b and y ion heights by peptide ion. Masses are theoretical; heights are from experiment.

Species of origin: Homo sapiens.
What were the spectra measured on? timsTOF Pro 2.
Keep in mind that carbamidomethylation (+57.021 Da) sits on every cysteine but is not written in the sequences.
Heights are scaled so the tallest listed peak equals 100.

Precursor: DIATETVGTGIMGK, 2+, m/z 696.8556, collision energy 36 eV
229.12 45 b2
300.16 60 b3
335.17 59 y3
401.20 50 b4
448.26 32 y4
505.28 30 y5
530.25 24 b5
606.33 34 y6
631.29 34 b6
663.35 100 y7
762.42 16 y8
863.47 87 y9
992.51 25 y10
1093.56 35 y11
1164.59 30 y12
1189.58 33 b12

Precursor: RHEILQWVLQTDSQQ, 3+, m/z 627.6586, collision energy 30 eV
389.22 78 b6++
423.21 23 b3
482.26 82 b7++
531.80 87 b8++
536.29 96 b4
578.24 96 y5
588.34 100 b9++
649.38 45 b5
652.37 76 b10++
702.89 73 b11++
706.30 57 y6
777.44 88 b6
803.92 46 b13++
867.95 56 b14++
918.45 54 y8
963.52 48 b7
1062.58 42 b8
1104.53 40 y9
1175.67 40 b9
1303.73 50 b10

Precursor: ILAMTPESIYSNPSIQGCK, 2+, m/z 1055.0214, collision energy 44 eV
227.18 27 b2
298.21 44 b3
364.16 55 y3
429.25 87 b4
492.22 38 y4
530.30 100 b5
627.35 14 b6
756.40 39 b7
789.39 64 y7
843.43 20 b8
903.44 33 y8
956.51 12 b9
990.47 53 y9
1119.58 28 b10
1153.53 8 y10
1266.61 15 y11
1320.65 8 b12

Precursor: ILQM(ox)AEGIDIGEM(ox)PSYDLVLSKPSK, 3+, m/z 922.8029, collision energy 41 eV
436.28 6 y8++
502.27 100 b4
546.32 92 y5
573.31 71 b5
702.35 83 b6
872.45 81 b8
1270.62 89 y23++

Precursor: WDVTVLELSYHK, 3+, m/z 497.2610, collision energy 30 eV
284.17 52 y2
302.11 44 b2
445.24 54 y7++
447.24 32 y3
502.23 52 b4
534.27 69 y4
545.30 45 y9++
647.35 75 y5
652.35 100 y11++
776.39 80 y6
889.48 40 y7

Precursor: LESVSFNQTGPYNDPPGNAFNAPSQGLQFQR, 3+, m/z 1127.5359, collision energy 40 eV
429.23 54 b4
450.25 46 y3
516.27 43 b5
530.78 73 y9++
566.30 94 y10++
578.30 44 y4
663.33 34 b6
691.39 40 y5
732.37 64 y13++
748.41 77 y6
876.47 31 y7
905.44 57 b8
914.96 65 y17++
972.47 21 y18++
1006.48 25 b9
1029.49 97 y19++
1060.55 27 y9
1063.51 30 b10
1131.59 100 y10
1159.55 32 y21++
1238.59 21 y23++
1302.61 33 y24++
1323.62 56 b12
1476.69 65 y27++
1552.69 43 b14

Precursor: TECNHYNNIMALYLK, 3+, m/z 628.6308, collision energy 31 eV
517.19 60 b8++
536.34 37 y4
607.38 28 y5
642.23 12 b5
738.42 100 y6
805.29 16 b6
827.40 47 y13++
919.34 22 b7
965.55 32 y8
1033.38 24 b8

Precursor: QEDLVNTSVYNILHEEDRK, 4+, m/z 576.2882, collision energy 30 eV
373.14 56 b3
486.22 100 b4
547.28 84 y4
577.30 51 y9++
658.83 71 y10++
676.33 45 y5
699.33 51 b6
751.88 93 y12++
802.41 59 y13++
813.38 68 y6
926.47 55 y7

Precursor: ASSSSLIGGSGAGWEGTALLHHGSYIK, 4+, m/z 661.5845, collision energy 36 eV
420.17 39 b5
510.29 45 y4
533.26 46 b6
567.31 45 y5
646.34 54 b7
648.86 100 y12++
703.36 15 b8
704.37 31 y6
713.38 49 y13++
760.38 33 b9
806.42 44 y14++
834.93 36 y15++
841.43 34 y7
870.45 37 y16++
898.96 20 y17++
942.47 50 y18++
954.52 35 y8
970.98 38 y19++
999.50 40 y20++
1032.50 28 b13
1056.04 22 y21++
1067.60 17 y9
1138.64 45 y10
1296.71 26 y12
1425.75 36 y13

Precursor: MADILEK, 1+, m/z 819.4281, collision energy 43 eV
276.16 83 y2
318.11 68 b3
389.24 93 y3
431.20 100 b4
502.32 43 y4
544.28 76 b5
673.32 37 b6

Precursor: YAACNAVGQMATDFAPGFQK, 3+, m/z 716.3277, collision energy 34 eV
466.18 67 b4
541.27 93 y10++
576.31 68 y5
580.22 52 b5
750.32 32 b7
794.42 100 y7
909.45 49 y8
935.40 71 b9
1238.53 40 b12

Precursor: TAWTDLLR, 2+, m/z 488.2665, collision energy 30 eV
401.29 78 y3
516.31 100 y4
617.36 100 y5
801.41 78 b7
803.44 48 y6
874.48 24 y7

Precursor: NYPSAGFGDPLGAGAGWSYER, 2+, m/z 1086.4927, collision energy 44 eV
278.11 84 b2
467.22 56 y3
554.26 96 y4
794.35 89 b8
797.36 93 y6
868.39 93 y7
909.37 91 b9
925.42 100 y8
1053.47 94 y10
1119.51 66 b11
1247.57 69 b13
1263.61 80 y12

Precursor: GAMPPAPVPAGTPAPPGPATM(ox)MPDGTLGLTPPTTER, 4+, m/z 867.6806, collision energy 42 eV
350.68 94 y6++
603.31 81 y5
700.36 73 y6
721.37 100 b8
727.88 56 y14++
801.41 59 y7
866.92 66 y16++
914.49 53 y8
917.44 89 y17++
971.52 16 y9
1047.53 34 b12
1215.62 97 b14
1242.67 74 y12
1261.62 54 y25++
1325.65 53 y27++
1454.75 47 y14